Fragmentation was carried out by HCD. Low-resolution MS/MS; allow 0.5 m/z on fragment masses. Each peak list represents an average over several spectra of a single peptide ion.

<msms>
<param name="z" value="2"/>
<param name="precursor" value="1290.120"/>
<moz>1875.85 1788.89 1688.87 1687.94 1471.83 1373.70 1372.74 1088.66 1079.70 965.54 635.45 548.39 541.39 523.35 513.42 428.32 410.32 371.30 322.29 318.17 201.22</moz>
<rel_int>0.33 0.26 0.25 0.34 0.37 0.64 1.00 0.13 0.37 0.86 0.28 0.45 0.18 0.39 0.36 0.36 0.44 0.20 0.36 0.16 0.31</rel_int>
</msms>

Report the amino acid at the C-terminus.
The residue is arginine (R).

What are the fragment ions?
y11 at 1372.74, y8 at 965.54, y11 M+1 at 1373.70, y4 at 548.39, b5-H2O at 410.32, b6-H2O at 523.35, y12 at 1471.83, y2 at 322.29, a6 at 513.42, b5 at 428.32, y14 at 1687.94, y16 at 1875.85, b2 at 201.22, y5 at 635.45, y15 at 1788.89, y14 M+1 at 1688.87, b4 at 371.30, b6 at 541.39

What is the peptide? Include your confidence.
1) TVLGGIYSTSEVYMLTDNSPEFR, 0.99

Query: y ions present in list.
y2, y4, y5, y8, y11, y12, y14, y15 and y16.